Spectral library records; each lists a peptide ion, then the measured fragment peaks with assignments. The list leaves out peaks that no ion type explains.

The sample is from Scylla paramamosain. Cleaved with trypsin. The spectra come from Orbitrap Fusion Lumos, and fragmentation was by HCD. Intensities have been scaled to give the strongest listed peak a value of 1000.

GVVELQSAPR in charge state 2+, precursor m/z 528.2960
MZ=899.4935|INT=254 y8
MZ=800.4265|INT=444 y7
MZ=782.4168|INT=96 y7-H2O
MZ=671.3840|INT=469 y6
MZ=558.2998|INT=328 y5
MZ=541.2736|INT=109 y5-NH3
MZ=540.2891|INT=86 y5-H2O
MZ=430.2411|INT=349 y4
MZ=343.2101|INT=106 y3
MZ=326.1820|INT=84 y3-NH3
MZ=272.1719|INT=270 y2
MZ=256.1659|INT=113 b3
MZ=255.1452|INT=448 y2-NH3
MZ=175.1191|INT=769 y1
MZ=158.0926|INT=183 y1-NH3
MZ=157.0972|INT=263 b2
MZ=129.1024|INT=1000 a2
MZ=112.0871|INT=166 R-NH3 immonium
MZ=102.0551|INT=135 E immonium
MZ=101.0712|INT=145 Q immonium
P(correct): 0.99

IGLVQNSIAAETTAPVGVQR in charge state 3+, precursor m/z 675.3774
MZ=827.4744|INT=109 y8
MZ=726.4255|INT=266 y7
MZ=655.3884|INT=1000 y6
MZ=638.3604|INT=78 y6-NH3
MZ=558.3355|INT=232 y5
MZ=459.2667|INT=263 y4
MZ=402.2453|INT=90 y3
MZ=353.2179|INT=116 PVGV internal
MZ=303.1778|INT=105 y2
MZ=286.1513|INT=167 y2-NH3
MZ=285.1566|INT=86 GVQ internal
MZ=284.1971|INT=217 b3
MZ=272.1620|INT=77 SIA internal
MZ=270.1810|INT=89 GLV internal
MZ=270.1449|INT=81 TAP internal
MZ=254.1502|INT=227 PVG internal
MZ=175.1190|INT=656 y1
MZ=171.1127|INT=217 b2
MZ=158.0922|INT=118 y1-NH3
MZ=157.1082|INT=78 y1-H2O
MZ=143.1179|INT=170 a2
MZ=112.0869|INT=139 R-NH3 immonium
MZ=102.0551|INT=255 E immonium
MZ=101.0711|INT=216 Q immonium
P(correct): 0.99

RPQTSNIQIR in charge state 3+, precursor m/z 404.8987
MZ=730.4213|INT=40 y6
MZ=713.3945|INT=45 y6-NH3
MZ=684.3431|INT=272 b6
MZ=667.3151|INT=80 b6-NH3
MZ=666.3324|INT=48 b6-H2O
MZ=656.3482|INT=309 a6
MZ=643.3896|INT=133 y5
MZ=626.3644|INT=61 y5-NH3
MZ=570.3000|INT=99 b5
MZ=552.2896|INT=120 b5-H2O
MZ=542.3052|INT=134 a5
MZ=529.3463|INT=188 y4
MZ=483.2682|INT=114 b4
MZ=465.2576|INT=165 b4-H2O
MZ=455.2731|INT=205 a4
MZ=416.2622|INT=538 y3
MZ=399.2358|INT=312 y3-NH3
MZ=398.2517|INT=93 y3-H2O
MZ=382.2214|INT=246 b3
MZ=365.1945|INT=58 b3-NH3
MZ=364.2100|INT=123 b3-H2O
MZ=356.1933|INT=39 NIQ internal
MZ=354.2254|INT=84 a3
MZ=315.1668|INT=36 SNI internal
MZ=288.2035|INT=396 y2
MZ=271.1772|INT=139 y2-NH3
MZ=254.1615|INT=1000 b2
MZ=242.1503|INT=99 IQ internal
MZ=237.1349|INT=220 b2-NH3
MZ=236.1509|INT=96 b2-H2O
MZ=228.1346|INT=48 NI internal
MZ=226.1666|INT=28 a2
MZ=226.1190|INT=93 PQ internal
MZ=214.1553|INT=120 IQ-CO internal
MZ=202.0825|INT=62 SN internal
MZ=200.1396|INT=100 NI-CO internal
MZ=191.6137|INT=76 b3^2
MZ=183.1005|INT=27 b3-NH3^2
MZ=175.1192|INT=704 y1
MZ=158.0926|INT=326 y1-NH3
MZ=157.1086|INT=111 y1-H2O
MZ=112.0872|INT=135 R-NH3 immonium
MZ=101.0712|INT=135 Q immonium
P(correct): 0.99

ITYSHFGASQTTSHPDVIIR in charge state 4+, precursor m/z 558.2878
MZ=1138.6224|INT=134 y10
MZ=1037.5732|INT=146 y9
MZ=936.5265|INT=174 y8
MZ=849.4940|INT=135 y7
MZ=712.4352|INT=995 y6
MZ=695.4092|INT=56 y6-NH3
MZ=615.3826|INT=145 y5
MZ=598.3558|INT=29 y5-NH3
MZ=538.3246|INT=25 PDVII internal
MZ=500.3555|INT=526 y4
MZ=489.2085|INT=41 TYSH internal
MZ=429.1884|INT=23 SHFG internal
MZ=425.2375|INT=98 PDVI internal
MZ=401.2876|INT=71 y3
MZ=388.1620|INT=68 YSH internal
MZ=384.2605|INT=25 y3-NH3
MZ=372.1669|INT=75 SHF internal
MZ=370.1513|INT=89 YSH-H2O internal
MZ=356.7210|INT=36 y6^2
MZ=354.1562|INT=25 SHF-H2O internal
MZ=342.1563|INT=28 HFG internal
MZ=326.1462|INT=37 TSH internal
MZ=312.1556|INT=251 PDV internal
MZ=288.2032|INT=63 y2
MZ=285.1349|INT=99 HF internal
MZ=276.1347|INT=38 FGA internal
MZ=271.1767|INT=102 y2-NH3
MZ=265.1187|INT=44 TY internal
MZ=257.1398|INT=95 HF-CO internal
MZ=237.1235|INT=225 TY-CO internal
MZ=235.1192|INT=27 HP internal
MZ=227.1756|INT=24 II internal
MZ=225.0984|INT=323 SH internal
MZ=216.0979|INT=90 SQ internal
MZ=215.1392|INT=77 b2
MZ=213.1599|INT=35 VI internal
MZ=213.0871|INT=158 PD internal
MZ=207.0878|INT=62 SH-H2O internal
MZ=205.0972|INT=84 FG internal
MZ=199.1805|INT=30 II-CO internal
MZ=198.0876|INT=32 SQ-H2O internal
MZ=197.1033|INT=166 SH-CO internal
MZ=187.1442|INT=185 a2
MZ=185.0921|INT=73 PD-CO internal
MZ=175.1190|INT=359 y1
MZ=159.0766|INT=27 AS internal
MZ=158.0926|INT=56 y1-NH3
MZ=136.0758|INT=179 Y immonium
MZ=129.0660|INT=30 GA internal
MZ=120.0809|INT=143 F immonium
MZ=112.0870|INT=30 R-NH3 immonium
MZ=110.0714|INT=1000 H immonium
MZ=101.0711|INT=74 Q immonium
P(correct): 0.99

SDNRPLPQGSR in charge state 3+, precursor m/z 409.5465
MZ=754.4211|INT=48 y7
MZ=683.3503|INT=68 b6
MZ=655.3517|INT=259 a6
MZ=544.2843|INT=264 y5
MZ=527.2587|INT=102 y5-NH3
MZ=473.2105|INT=280 b4
MZ=456.1847|INT=70 b4-NH3
MZ=447.2307|INT=231 y4
MZ=445.2170|INT=81 a4
MZ=430.2048|INT=226 y4-NH3
MZ=429.2212|INT=63 y4-H2O
MZ=386.1784|INT=53 DNR internal
MZ=319.1728|INT=251 y3
MZ=283.1404|INT=57 PQG internal
MZ=245.1249|INT=94 y2-NH3
MZ=237.1093|INT=66 b4^2
MZ=203.0662|INT=114 b2
MZ=175.1190|INT=1000 y1
MZ=175.0714|INT=92 a2
MZ=158.0925|INT=370 y1-NH3
MZ=157.1085|INT=114 y1-H2O
MZ=112.0871|INT=264 R-NH3 immonium
MZ=101.0710|INT=59 Q immonium
P(correct): 0.99